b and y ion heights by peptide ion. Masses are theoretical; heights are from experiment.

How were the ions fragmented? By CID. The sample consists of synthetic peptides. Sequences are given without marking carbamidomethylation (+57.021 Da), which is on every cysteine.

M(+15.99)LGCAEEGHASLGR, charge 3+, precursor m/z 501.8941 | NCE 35
(173.116,1) [y3 2+]
(175.119,12) [y1]
(232.140,9) [y2]
(252.150,1) [y5 2+]
(261.127,84) [b2]
(318.148,24) [b3]
(320.680,19) [y6 2+]
(345.224,7) [y3]
(349.191,75) [y7 2+]
(413.712,45) [y8 2+]
(432.257,24) [y4]
(478.179,112) [b4]
(478.233,112) [y9 2+]
(503.294,1) [y5]
(513.752,95) [y10 2+]
(536.713,10) [b10 2+]
(549.216,7) [b5]
(593.767,115) [y11 2+]
(622.278,999) [y12 2+]
(640.353,7) [y6]
(665.282,5) [b13 2+]
(678.820,100) [y13 2+]
(697.374,6) [y7]
(807.301,8) [b7]
(826.417,6) [y8]
(864.323,4) [b8]
(955.459,3) [y9]
(1026.496,3) [y10]

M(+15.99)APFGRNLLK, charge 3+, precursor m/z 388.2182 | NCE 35
(147.113,33) [y1]
(187.144,1) [y3 2+]
(219.080,128) [b2]
(244.166,1) [y4 2+]
(260.197,8) [y2]
(316.133,318) [b3]
(322.216,3) [y5 2+]
(338.665,4) [b6 2+]
(350.727,19) [y6 2+]
(424.261,86) [y7 2+]
(452.229,28) [b8 2+]
(472.787,999) [y8 2+]
(487.324,10) [y4]
(508.306,194) [y9 2+]
(508.771,194) [b9 2+]
(520.222,1) [b5]
(643.425,1) [y5]
(676.324,1) [b6]
(700.446,2) [y6]
(790.366,1) [b7]
(847.515,1) [y7]
(903.451,3) [b8]

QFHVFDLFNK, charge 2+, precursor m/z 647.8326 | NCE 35
(261.156,80) [y2]
(276.134,73) [b2]
(330.169,3) [b5 2+]
(387.682,19) [b6 2+]
(392.205,23) [y6 2+]
(408.224,66) [y3]
(413.193,114) [b3]
(444.224,7) [b7 2+]
(510.269,999) [y8 2+]
(512.262,183) [b4]
(517.758,28) [b8 2+]
(521.308,636) [y4]
(574.780,26) [b9 2+]
(583.803,104) [y9 2+]
(636.335,235) [y5]
(659.330,45) [b5]
(774.357,209) [b6]
(783.404,744) [y6]
(882.472,313) [y7]
(887.441,50) [b7]
(1019.531,472) [y8]
(1034.509,92) [b8]
(1148.552,90) [b9]
(1166.599,43) [y9]

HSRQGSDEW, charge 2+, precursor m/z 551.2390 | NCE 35
(205.097,77) [y1]
(225.098,64) [b2]
(255.133,2) [b4 2+]
(327.159,31) [b6 2+]
(334.140,46) [y2]
(381.199,35) [b3]
(384.673,587) [b7 2+]
(449.167,999) [y3]
(449.194,999) [b8 2+]
(509.258,34) [b4]
(536.199,57) [y4]
(566.279,13) [b5]
(593.220,17) [y5]
(653.311,16) [b6]
(721.279,31) [y6]
(768.338,490) [b7]
(877.380,160) [y7]
(897.381,134) [b8]
(964.412,310) [y8]

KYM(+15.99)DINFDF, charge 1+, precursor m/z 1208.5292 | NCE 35
(428.182,3) [y3]
(439.201,48) [b3]
(542.225,14) [y4]
(554.228,169) [b4]
(655.309,21) [y5]
(667.312,274) [b5]
(770.336,16) [y6]
(781.355,131) [b6]
(917.371,34) [y7]
(928.423,339) [b7]
(1043.450,999) [b8]
(1080.434,101) [y8]

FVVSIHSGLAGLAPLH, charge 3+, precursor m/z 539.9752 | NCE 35
(156.077,9) [y1]
(219.129,178) [y4 2+]
(247.144,164) [b2]
(269.161,6) [y2]
(275.671,31) [y5 2+]
(304.182,31) [y6 2+]
(339.700,82) [y7 2+]
(342.197,2) [b6 2+]
(346.213,32) [b3]
(366.214,176) [y3]
(385.713,2) [b7 2+]
(396.242,5) [y8 2+]
(414.224,3) [b8 2+]
(424.753,1) [y9 2+]
(433.245,13) [b4]
(437.251,386) [y4]
(468.269,13) [y10 2+]
(470.766,95) [b9 2+]
(506.285,159) [b10 2+]
(546.329,1) [b5]
(550.335,78) [y5]
(591.338,165) [b12 2+]
(593.341,50) [y12 2+]
(607.356,351) [y6]
(626.856,146) [b13 2+]
(636.857,289) [y13 2+]
(675.382,3) [b14 2+]
(678.393,106) [y7]
(683.388,10) [b6]
(686.391,999) [y14 2+]
(731.924,7) [b15 2+]
(735.925,46) [y15 2+]
(770.420,1) [b7]
(791.477,4) [y8]
(827.441,12) [b8]
(848.499,5) [y9]
(935.531,20) [y10]
(940.525,86) [b9]
(1011.562,34) [b10]
(1068.584,39) [b11]
(1072.590,1) [y11]
(1181.668,2) [b12]
(1252.705,2) [b13]

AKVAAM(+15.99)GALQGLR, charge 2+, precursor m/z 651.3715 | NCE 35
(200.139,160) [b2]
(288.203,20) [y2]
(299.208,294) [b3]
(323.173,7) [b7 2+]
(329.206,10) [y6 2+]
(345.224,280) [y3]
(370.245,251) [b4]
(415.234,6) [b9 2+]
(431.234,48) [y8 2+]
(441.282,241) [b5]
(466.753,109) [y9 2+]
(473.283,290) [y4]
(479.263,34) [b10 2+]
(502.271,40) [y10 2+]
(551.805,219) [y11 2+]
(564.316,16) [b12 2+]
(586.367,275) [y5]
(588.317,198) [b6]
(615.853,165) [y12 2+]
(645.339,19) [b7]
(657.404,109) [y6]
(714.426,751) [y7]
(716.376,139) [b8]
(829.460,169) [b9]
(861.461,547) [y8]
(932.498,607) [y9]
(957.519,219) [b10]
(1003.535,999) [y10]
(1014.540,42) [b11]
(1102.604,632) [y11]
(1127.624,147) [b12]
(1230.699,2) [y12]

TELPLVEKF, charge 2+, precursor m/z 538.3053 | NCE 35
(166.086,27) [y1]
(231.098,538) [b2]
(294.181,111) [y2]
(318.192,1) [y5 2+]
(344.182,293) [b3]
(366.718,25) [y6 2+]
(423.224,247) [y3]
(423.260,247) [y7 2+]
(441.234,20) [b4]
(455.766,41) [b8 2+]
(487.781,9) [y8 2+]
(522.292,68) [y4]
(554.318,26) [b5]
(635.376,30) [y5]
(653.387,110) [b6]
(732.429,999) [y6]
(782.429,143) [b7]
(845.513,628) [y7]
(910.524,72) [b8]
(974.556,7) [y8]

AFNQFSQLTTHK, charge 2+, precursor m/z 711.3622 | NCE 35
(219.113,31) [b2]
(284.172,66) [y2]
(333.156,95) [b3]
(364.208,4) [y6 2+]
(385.219,203) [y3]
(407.725,6) [y7 2+]
(461.214,108) [b4]
(481.259,17) [y8 2+]
(486.267,386) [y4]
(545.288,51) [y9 2+]
(599.351,260) [y5]
(602.309,999) [y10 2+]
(608.283,201) [b5]
(638.309,67) [b11 2+]
(675.844,141) [y11 2+]
(695.315,99) [b6]
(727.410,129) [y6]
(814.442,985) [y7]
(823.373,54) [b7]
(936.457,136) [b8]
(961.510,858) [y8]
(1037.505,105) [b9]
(1089.569,197) [y9]
(1138.553,25) [b10]
(1203.612,123) [y10]
(1275.612,117) [b11]
(1350.680,5) [y11]

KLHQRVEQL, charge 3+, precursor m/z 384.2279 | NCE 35
(132.102,66) [y1]
(190.126,6) [b3 2+]
(242.186,21) [b2]
(254.156,5) [b4 2+]
(260.160,12) [y2]
(322.690,1) [y5 2+]
(332.206,15) [b5 2+]
(381.740,1) [b6 2+]
(389.203,1) [y3]
(446.262,99) [b7 2+]
(455.249,27) [y7 2+]
(507.304,1) [b4]
(510.291,999) [b8 2+]
(644.373,1) [y5]
(772.431,1) [y6]
(891.516,1) [b7]